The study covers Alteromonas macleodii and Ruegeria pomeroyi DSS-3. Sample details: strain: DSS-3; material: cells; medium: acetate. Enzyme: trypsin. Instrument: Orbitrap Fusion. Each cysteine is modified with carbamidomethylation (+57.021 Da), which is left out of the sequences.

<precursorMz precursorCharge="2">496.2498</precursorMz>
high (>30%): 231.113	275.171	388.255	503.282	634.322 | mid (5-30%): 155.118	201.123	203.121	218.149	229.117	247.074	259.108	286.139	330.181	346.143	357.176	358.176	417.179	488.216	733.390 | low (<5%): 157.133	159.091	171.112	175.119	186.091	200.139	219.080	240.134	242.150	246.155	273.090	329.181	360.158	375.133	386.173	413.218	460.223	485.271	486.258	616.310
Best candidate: (-17.03)-QFVMDLGAK [0.99]
Chemical formula: C45H70N10O13S | Intensity explained: 89% | Backbone bonds with an ion: 6 of 8 | Taxon: Ruegeria pomeroyi | Neutral mass: 990.485 Da
Peak assignments:
218.149,y2
275.171,y3
388.255,y4
503.282,y5
634.322,y6
733.390,y7
259.108,b2
358.176,b3
200.139,y2-H2O
201.123,y2-NH3
485.271,y5-H2O
486.258,y5-NH3
616.310,y6-H2O
231.113,a2
330.181,a3
171.112,internal-LG
219.080,internal-MD-CO
229.117,internal-DL
242.150,internal-LGA
247.074,internal-MD
286.139,internal-DLG
346.143,internal-VMD
357.176,internal-DLGA
360.158,internal-MDL
417.179,internal-MDLG